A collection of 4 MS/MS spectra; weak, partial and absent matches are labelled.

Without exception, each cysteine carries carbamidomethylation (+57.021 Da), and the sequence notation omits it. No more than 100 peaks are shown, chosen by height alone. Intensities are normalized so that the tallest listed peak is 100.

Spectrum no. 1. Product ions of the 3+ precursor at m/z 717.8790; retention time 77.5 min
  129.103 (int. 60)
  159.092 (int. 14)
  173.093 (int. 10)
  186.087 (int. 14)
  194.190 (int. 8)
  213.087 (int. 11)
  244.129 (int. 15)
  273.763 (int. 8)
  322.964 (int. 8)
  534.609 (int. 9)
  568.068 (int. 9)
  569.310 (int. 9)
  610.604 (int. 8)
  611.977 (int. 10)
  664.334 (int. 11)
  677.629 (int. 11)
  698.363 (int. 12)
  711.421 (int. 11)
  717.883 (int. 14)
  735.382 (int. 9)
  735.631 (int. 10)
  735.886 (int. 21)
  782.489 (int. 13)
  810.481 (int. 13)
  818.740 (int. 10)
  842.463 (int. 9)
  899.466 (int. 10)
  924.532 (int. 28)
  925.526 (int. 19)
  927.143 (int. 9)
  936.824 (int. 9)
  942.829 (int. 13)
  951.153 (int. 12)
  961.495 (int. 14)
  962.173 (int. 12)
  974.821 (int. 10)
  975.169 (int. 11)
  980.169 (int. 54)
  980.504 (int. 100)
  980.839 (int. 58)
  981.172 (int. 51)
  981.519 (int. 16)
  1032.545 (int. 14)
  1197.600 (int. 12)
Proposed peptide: unassigned
Observed mass: 2150.615 Da

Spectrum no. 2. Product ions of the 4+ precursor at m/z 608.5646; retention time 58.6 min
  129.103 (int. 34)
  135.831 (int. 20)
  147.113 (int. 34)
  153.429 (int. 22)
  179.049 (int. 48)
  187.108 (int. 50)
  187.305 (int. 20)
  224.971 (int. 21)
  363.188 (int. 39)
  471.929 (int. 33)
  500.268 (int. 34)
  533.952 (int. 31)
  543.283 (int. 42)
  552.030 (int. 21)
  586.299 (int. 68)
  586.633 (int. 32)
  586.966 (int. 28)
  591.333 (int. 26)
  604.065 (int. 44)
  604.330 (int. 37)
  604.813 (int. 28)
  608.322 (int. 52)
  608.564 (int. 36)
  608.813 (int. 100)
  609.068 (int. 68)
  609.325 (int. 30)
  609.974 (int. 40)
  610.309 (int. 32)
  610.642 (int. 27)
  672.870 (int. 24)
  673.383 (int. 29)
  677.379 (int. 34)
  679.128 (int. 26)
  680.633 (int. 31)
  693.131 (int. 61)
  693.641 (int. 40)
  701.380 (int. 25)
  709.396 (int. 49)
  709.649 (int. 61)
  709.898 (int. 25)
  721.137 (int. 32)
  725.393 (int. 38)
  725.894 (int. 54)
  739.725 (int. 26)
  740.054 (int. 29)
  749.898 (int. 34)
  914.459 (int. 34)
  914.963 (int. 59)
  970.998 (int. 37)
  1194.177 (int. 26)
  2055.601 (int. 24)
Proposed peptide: DVDERHLLRLGHGEEALQTDK
Confidence: 90%
Mods: none | Error: +1.7 ppm | Intensity explained: 48% | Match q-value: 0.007 | Observed mass: 2430.229 Da | Stretches of unproven order: D1-V2, E4-G13, T19-D20
Labelled peaks: y1-H2O at 129.103, y1 at 147.113, a2 at 187.108, y3 at 363.188, b13+++ at 500.268, b14+++ at 543.283, b15+++ at 586.299, b15+++ M+1 at 586.633, b15+++ M+2 at 586.966, parent-H2O++++ at 604.065, y5 at 604.330, parent++++ at 608.564, parent++++ M+1 at 608.813, parent++++ M+2 at 609.068, parent++++ M+3 at 609.325, y18+++ at 701.380, y19+++ at 739.725, y19+++ M+1 at 740.054, b13++ at 749.898, b16++ at 914.459, b16++ M+1 at 914.963, b17++ at 970.998

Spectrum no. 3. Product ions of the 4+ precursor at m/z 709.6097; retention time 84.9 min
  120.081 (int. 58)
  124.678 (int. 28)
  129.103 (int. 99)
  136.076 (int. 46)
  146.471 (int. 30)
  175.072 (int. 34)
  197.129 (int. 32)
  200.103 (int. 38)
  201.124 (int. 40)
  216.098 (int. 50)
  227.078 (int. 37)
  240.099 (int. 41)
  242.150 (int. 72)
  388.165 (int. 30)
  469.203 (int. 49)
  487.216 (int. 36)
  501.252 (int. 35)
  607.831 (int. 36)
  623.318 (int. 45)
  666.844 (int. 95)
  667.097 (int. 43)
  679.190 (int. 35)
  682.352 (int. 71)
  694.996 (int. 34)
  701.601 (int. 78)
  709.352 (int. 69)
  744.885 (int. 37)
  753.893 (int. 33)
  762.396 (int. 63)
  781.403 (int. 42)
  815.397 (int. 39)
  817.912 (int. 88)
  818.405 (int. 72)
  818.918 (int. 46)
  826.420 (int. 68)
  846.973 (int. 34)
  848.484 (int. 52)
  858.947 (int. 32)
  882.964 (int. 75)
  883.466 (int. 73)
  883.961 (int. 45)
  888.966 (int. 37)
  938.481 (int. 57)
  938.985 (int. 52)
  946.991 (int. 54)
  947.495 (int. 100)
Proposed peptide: no reliable match
Observed mass: 2834.410 Da

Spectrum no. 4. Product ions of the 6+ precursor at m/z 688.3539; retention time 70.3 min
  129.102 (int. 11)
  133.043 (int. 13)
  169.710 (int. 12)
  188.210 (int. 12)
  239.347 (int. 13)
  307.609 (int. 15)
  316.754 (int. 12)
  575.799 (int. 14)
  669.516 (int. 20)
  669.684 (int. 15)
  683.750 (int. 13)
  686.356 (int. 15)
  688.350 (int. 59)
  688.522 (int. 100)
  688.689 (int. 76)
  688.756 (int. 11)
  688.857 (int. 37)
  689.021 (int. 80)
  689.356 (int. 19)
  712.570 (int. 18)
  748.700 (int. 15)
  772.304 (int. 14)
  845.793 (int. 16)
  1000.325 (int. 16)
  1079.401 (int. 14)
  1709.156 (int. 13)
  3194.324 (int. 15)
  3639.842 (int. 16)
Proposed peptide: unidentified
Observed mass: 4124.080 Da

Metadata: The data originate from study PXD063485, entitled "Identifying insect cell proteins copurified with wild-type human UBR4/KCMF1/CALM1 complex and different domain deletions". The sample comes from Trichoplusia ni. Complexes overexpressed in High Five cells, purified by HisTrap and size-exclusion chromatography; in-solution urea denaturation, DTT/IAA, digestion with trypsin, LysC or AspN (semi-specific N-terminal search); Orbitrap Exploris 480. Sample details: strain: High Five cells; material: purified recombinant human UBR4/KCMF1/CALM1 complex with copurified insect proteins; extract: HisTrap affinity and size-exclusion purification. The digest was prepared with Asp-N. Fragmentation by HCD; spectra measured on Orbitrap Exploris 480.